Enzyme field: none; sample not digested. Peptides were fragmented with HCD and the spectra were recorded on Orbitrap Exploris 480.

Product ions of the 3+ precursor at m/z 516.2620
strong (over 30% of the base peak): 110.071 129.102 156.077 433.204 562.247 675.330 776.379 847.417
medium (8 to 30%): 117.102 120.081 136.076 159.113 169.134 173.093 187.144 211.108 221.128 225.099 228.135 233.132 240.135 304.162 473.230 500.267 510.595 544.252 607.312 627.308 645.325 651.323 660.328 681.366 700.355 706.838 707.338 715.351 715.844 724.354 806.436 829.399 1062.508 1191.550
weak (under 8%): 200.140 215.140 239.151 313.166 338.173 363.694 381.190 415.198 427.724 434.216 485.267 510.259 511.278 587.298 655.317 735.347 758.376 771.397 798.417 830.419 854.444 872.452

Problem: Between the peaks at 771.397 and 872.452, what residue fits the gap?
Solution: Between the peaks lies a gap of 101.055, matching threonine (T), for which the residue mass is 101.048.

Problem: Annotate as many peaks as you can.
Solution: y2 = 304.162, y3 = 433.204, y4 = 562.247, y5 = 675.330, y5^2+ = 338.173, y6 = 776.379, y7 = 847.417, y9 = 1062.508, y10 = 1191.550, y11^2+ = 660.328, y12^2+ = 724.354, b2 = 228.135, b4 = 485.267, b7 = 771.397, b8 = 872.452, y3-H2O = 415.198, y6-H2O = 758.376, y7-H2O = 829.399, y11-H2O^2+ = 651.323, y12-H2O^2+ = 715.351, y12-NH3^2+ = 715.844, b2-NH3 = 211.108, b8-H2O = 854.444, b8-H2O^2+ = 427.724, a2 = 200.140, parent-H2O^3+ = 510.259, internal AT = 173.093, internal TL-CO = 187.144, internal TL = 215.140, parent-H2O^3+ 13C = 510.595

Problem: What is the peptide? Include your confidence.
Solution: VQKESQATLEERE (0.99)

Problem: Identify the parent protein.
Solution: Protein O-GlcNAcase (OGA, O60502, Homo sapiens), residues 2 to 14.

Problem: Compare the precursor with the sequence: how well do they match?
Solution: Compared with the calculated m/z (516.2618), the error amounts to +0.5 ppm.

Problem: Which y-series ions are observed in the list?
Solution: y2, y3, y4, y5, y6, y7, y9, y10, y11 and y12.

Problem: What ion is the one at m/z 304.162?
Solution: The ion observed at m/z 304.162 is y2. It represents the last 2 residues (RE), charge 1+.